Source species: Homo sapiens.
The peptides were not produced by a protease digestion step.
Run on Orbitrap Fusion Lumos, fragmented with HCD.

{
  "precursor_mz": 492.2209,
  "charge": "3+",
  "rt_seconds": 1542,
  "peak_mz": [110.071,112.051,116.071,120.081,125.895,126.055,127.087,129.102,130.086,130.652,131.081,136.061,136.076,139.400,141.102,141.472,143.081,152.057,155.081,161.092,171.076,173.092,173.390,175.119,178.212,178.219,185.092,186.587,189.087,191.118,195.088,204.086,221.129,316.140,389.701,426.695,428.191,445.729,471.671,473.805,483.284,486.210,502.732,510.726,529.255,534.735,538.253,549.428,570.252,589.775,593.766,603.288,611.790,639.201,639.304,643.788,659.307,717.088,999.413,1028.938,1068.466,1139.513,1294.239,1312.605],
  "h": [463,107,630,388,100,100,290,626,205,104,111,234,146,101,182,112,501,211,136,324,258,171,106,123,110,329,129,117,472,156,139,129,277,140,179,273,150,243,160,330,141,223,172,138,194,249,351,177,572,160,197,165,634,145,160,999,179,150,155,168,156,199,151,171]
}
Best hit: STFATDDRKEGM[Oxidation]T
Estimated confidence: 90%
Modifications: oxidation on M12
Molecular formula: C59H95N17O25S
Calculated mass: 1473.6406 Da
Explained intensity: 34%
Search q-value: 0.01
Observed mass: 1473.641 Da
Order taken from the database: S1-T2, T5-D6, D7-T13
Ions assigned:
120.08: imm F
161.09: a2
171.08: b2-H2O
189.09: b2
426.70: y7(2+)
486.21: prec-H2O(3+)
534.74: y9(2+)
538.25: y10-CH4SO(2+)
570.25: y10(2+)
611.79: y11-CH4SO(2+)
643.79: y11(2+)
1068.47: y9
1139.51: y10